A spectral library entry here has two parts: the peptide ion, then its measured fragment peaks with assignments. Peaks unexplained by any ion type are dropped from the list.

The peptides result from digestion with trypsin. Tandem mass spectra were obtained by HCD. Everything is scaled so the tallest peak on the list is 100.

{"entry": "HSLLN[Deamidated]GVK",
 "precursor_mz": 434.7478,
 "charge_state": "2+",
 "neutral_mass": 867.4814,
 "mz_array": [110.070, 418.236, 147.111, 225.097, 303.202, 425.743, 129.101, 86.095, 731.431, 130.085, 623.310, 84.079, 338.184, 566.297, 451.266, 548.281, 531.313, 605.309, 246.182, 197.101, 713.430, 201.122, 722.397, 320.171],
 "intensity_array": [100, 78, 64, 48, 47, 44, 42, 39, 39, 36, 27, 17, 17, 15, 15, 14, 12, 12, 12, 10, 9, 7, 7, 6],
 "annotation": ["imm. H", "y4", "y1", "b2", "y3", "precursor-H2O++", "y1-H2O", "imm. L/I", "y7", "y1-NH3", "b6", "imm. K-NH3", "b3", "b5", "b4", "b5-H2O", "y5", "b6-H2O", "y2", "a2", "y7-H2O", "int SL", "b7", "b3-H2O"]}
Certainty: firm

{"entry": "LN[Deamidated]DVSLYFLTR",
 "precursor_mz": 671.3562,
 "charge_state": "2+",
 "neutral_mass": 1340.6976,
 "mz_array": [899.496, 699.378, 344.144, 1228.623, 175.118, 998.550, 120.079, 812.471, 229.119, 136.075, 201.121, 1113.584, 536.315, 415.215],
 "intensity_array": [100, 42, 39, 39, 37, 34, 33, 31, 29, 29, 23, 23, 18, 18],
 "annotation": ["y7", "y5", "b3", "y10", "y1", "y8", "imm. F", "y6", "b2", "imm. Y", "a2", "y9", "y4", "int DVSL"]}
Certainty: firm